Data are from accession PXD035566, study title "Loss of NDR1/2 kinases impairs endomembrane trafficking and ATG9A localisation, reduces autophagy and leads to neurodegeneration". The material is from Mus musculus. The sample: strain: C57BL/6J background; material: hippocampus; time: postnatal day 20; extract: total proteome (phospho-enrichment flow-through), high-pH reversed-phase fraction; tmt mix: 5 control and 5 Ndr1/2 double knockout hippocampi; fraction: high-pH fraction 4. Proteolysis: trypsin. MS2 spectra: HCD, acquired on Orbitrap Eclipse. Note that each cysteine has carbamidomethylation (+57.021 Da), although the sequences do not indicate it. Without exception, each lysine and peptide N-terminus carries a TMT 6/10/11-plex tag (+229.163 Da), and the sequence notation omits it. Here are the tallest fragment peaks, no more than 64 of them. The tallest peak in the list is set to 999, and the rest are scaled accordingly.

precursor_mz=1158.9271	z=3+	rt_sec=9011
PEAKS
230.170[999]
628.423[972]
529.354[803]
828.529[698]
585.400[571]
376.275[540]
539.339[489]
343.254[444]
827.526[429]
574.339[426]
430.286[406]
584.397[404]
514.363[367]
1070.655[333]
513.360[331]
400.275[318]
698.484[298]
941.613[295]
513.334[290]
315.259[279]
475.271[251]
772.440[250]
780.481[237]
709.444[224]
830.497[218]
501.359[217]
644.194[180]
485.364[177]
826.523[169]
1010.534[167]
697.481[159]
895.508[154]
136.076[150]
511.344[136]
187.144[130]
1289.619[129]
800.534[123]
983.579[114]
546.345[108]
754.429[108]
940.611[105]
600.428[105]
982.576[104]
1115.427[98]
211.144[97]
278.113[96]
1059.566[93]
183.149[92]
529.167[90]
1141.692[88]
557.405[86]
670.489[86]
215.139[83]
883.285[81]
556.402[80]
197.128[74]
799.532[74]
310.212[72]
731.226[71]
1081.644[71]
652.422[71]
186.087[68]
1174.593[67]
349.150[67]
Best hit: SGTVPTPLVVGLGAACELAQQEM(ox)EYDHK
Conf.: 90%
Monoisotopic mass: 3473.7576 Da | Error: +0.5 ppm | Bond coverage: 7 of 27 | Residues whose order the peaks leave open: S1-T3, P5-T6, P7-L8, V10-D26
Peak identities: imm. Y 136.076 | intact tag 230.170 | y1 376.275 | b3 475.271 | y2 513.334 | a4 546.345 | b4 574.339 | b6-H2O 754.429 | b6 772.440 | b8 982.576 | b8 13C 983.579 | b9 1081.644